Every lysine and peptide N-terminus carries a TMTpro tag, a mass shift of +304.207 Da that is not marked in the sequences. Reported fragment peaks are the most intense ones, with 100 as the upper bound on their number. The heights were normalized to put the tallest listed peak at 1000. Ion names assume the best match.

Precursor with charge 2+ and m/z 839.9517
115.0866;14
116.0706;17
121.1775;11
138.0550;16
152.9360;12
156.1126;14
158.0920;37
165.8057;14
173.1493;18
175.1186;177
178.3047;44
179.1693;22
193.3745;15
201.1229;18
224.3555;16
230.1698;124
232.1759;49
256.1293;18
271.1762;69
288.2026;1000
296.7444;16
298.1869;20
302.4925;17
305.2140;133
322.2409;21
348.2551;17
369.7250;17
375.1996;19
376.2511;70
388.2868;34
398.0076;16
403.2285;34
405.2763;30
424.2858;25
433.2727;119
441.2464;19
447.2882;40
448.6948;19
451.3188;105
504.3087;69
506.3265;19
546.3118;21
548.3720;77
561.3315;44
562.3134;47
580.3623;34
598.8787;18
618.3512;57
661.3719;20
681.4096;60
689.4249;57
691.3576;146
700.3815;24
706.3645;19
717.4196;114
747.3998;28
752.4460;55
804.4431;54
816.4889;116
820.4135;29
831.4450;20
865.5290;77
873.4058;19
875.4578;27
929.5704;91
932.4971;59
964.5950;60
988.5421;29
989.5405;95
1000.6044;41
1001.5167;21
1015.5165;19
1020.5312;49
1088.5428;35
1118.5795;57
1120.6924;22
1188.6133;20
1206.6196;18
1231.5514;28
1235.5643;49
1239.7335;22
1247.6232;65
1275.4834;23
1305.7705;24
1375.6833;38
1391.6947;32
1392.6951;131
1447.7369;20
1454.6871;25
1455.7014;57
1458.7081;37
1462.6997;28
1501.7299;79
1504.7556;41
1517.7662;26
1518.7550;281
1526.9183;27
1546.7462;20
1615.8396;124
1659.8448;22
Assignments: y1-NH3 (158.0920), y1 (175.1186), y2-NH3 (271.1762), y2 (288.2026), whole tag (305.2140), y3 (403.2285), a1 (405.2763), b1 (433.2727), b2 (562.3134), b3 (691.3576), y7 (747.3998), b4 (804.4431), y8 (875.4578), b5 (932.4971), y9 (988.5421), b6-H2O (1001.5167), b7-H2O (1088.5428), b8-NH3 (1188.6133), b10 (1391.6947)
Leading candidate: QEELQSSVADLR
Match probability: 0.99
Formula: C64[13C]7H120N18[15N]2O26
Matched intensity: 38%
Cleavages seen: 8 of 11
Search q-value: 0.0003
Source protein: Nesprin-2 (Syne2, Q6ZWQ0)
Residues: 3291-3302
Protein's organism: Mus musculus
Precursor neutral mass: 1677.889 Da
Order not shown by the fragments: S6-A9

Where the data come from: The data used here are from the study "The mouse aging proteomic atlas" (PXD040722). This sample is of Mus musculus origin. Recorded for this sample: strain: C57BL/6J; genotype: wild type; mixed in run: ages 6, 15, 24 and 30 months. The digesting enzyme was trypsin. Acquisition was done on Orbitrap Fusion Lumos.